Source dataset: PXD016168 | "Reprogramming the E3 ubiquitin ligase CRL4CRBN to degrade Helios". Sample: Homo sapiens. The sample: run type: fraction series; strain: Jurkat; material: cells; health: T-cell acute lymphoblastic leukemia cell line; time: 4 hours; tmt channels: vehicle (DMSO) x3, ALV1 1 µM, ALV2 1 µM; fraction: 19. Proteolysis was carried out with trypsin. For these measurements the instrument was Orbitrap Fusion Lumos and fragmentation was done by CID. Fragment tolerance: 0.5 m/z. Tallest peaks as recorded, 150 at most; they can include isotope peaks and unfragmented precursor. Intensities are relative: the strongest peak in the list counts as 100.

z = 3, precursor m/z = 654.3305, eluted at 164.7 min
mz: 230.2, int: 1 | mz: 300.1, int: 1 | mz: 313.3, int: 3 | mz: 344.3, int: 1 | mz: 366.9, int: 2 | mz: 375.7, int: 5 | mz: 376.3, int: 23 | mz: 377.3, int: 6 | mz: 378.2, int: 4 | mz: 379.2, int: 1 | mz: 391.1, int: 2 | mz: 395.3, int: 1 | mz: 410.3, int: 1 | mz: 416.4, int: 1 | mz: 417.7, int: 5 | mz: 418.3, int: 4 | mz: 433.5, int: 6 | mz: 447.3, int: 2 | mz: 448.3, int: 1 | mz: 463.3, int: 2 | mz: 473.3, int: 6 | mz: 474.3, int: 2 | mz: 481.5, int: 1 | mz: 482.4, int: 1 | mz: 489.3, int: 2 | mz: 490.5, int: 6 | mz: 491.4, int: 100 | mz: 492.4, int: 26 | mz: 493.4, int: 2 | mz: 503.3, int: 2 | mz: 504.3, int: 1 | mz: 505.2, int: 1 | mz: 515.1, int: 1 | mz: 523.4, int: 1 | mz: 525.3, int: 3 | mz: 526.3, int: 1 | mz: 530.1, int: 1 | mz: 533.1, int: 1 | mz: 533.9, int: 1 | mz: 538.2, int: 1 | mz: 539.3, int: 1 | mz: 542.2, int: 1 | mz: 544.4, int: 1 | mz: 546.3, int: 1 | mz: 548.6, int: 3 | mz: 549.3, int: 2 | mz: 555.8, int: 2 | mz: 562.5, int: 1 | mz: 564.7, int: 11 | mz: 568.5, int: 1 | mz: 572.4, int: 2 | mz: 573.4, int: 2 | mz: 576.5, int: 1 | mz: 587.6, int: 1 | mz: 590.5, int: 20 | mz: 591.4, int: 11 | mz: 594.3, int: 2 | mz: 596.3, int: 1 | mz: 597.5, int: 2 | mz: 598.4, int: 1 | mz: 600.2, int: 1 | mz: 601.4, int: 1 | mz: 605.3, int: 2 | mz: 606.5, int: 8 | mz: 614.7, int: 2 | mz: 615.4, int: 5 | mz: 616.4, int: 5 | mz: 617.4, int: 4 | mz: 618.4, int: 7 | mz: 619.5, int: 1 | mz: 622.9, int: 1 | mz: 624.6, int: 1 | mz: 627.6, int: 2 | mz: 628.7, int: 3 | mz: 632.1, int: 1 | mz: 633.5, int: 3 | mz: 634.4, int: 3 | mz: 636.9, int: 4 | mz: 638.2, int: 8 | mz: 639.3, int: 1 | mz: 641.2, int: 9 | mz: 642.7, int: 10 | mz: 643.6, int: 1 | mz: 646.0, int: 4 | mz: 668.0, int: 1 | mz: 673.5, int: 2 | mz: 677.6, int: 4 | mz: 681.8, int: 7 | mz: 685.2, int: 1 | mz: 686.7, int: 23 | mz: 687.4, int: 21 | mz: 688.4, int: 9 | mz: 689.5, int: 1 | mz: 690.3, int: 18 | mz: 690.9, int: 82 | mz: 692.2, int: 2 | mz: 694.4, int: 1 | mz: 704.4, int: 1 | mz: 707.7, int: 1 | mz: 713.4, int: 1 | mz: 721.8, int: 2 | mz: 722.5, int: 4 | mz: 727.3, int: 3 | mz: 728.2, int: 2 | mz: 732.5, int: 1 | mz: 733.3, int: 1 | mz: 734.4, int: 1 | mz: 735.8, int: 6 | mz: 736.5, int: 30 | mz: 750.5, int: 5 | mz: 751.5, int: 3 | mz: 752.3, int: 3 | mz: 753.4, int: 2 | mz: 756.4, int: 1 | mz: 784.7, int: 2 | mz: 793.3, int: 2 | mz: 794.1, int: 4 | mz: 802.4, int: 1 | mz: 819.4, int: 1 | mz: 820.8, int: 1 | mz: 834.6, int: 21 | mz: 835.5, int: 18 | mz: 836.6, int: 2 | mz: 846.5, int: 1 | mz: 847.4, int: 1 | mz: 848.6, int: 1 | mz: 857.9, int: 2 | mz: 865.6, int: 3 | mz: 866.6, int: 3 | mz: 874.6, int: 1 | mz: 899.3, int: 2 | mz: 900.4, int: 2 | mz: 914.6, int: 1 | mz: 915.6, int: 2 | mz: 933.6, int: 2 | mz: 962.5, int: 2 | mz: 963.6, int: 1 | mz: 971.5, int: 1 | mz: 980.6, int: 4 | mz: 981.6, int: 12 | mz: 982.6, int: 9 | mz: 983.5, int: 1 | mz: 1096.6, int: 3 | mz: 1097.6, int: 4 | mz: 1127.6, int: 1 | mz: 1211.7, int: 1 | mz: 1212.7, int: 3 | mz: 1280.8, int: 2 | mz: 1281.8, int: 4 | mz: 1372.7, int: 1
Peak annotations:
491.4 → y2
492.4 → y2 13C
686.7 → b10^2
376.3 → y1
834.6 → b6
590.5 → y3
981.6 → b7
564.7 → y7^2
982.6 → b7 13C
638.2 → y8^2
606.5 → b9^2
377.3 → y1 13C
473.3 → y2-H2O
616.4 → b4
750.5 → y4
980.6 → y6
865.6 → y5
1096.6 → b8
751.5 → y4 13C
572.4 → y3-H2O
673.5 → y9^2
474.3 → y2-H2O 13C
Plausible peptides:
#1 (+229.16)-DASLAFFDDC(+57.02)VDK(+229.16) - very high, 99%
Modifications: a TMT 6/10/11-plex tag on the N-terminus, carbamidomethylation on C10 and a TMT 6/10/11-plex tag on K13
Molecular formula: C81[13C]8H135N17[15N]2O28S
Backbone bonds with an ion: 9 of 12
Taxon: Homo sapiens
Observed mass: 1959.970 Da
Order taken from the database: D1-L4